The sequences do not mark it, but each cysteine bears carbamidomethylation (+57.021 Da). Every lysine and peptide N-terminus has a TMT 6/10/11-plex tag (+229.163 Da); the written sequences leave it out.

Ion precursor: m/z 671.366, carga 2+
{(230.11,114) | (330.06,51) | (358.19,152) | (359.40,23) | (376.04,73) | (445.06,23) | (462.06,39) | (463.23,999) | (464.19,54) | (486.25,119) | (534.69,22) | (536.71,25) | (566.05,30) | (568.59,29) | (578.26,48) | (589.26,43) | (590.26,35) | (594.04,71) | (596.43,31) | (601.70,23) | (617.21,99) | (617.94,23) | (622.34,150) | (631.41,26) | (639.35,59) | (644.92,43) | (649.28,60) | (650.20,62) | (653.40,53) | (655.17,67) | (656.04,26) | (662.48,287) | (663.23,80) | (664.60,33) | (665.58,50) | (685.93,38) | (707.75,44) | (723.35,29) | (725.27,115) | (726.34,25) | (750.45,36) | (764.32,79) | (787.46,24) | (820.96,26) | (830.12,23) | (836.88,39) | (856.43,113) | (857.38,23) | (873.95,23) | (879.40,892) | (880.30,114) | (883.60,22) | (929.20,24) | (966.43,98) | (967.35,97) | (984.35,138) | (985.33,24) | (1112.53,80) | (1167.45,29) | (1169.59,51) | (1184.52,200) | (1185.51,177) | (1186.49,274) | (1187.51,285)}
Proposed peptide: QQMFDSK (confident, 99%)
Modified residues: only the fixed ones
Chemical formula: C53[13C]8H98N12[15N]2O17S
Intensity explained: 55%
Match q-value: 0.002
Termini: one end was not made by the enzyme
Labelled peaks: b1+ 358.19, y2+ 463.23, y2+ 13C 464.19, b2+ 486.25, y3+ 578.26, a3+ 589.26, b3+ 617.21, parent-H2O++ 662.48, y4+ 725.27, y4+ 13C 726.34, b4+ 764.32, y5+ 856.43, y5+ 13C 857.38, b5+ 879.40, b5+ 13C 880.30, b6+ 966.43, y6+ 984.35, y6+ 13C 985.33

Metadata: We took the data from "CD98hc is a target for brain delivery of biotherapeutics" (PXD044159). The sample under study is from Homo sapiens. Brain capillaries lysed in DDM buffer, sonicated, reduced/alkylated, TCA-precipitated, LysC/trypsin digested, TMT 10-plex labelled, pooled, high-pH reversed-phase fractionated into 8 fractions; LC-MS2/MS3 on Orbitrap Fusion. Protein cleavage by trypsin. Acquisition details: instrument Orbitrap Fusion, fragmentation CID. Fragments were measured at unit resolution, so match them within 0.5 m/z.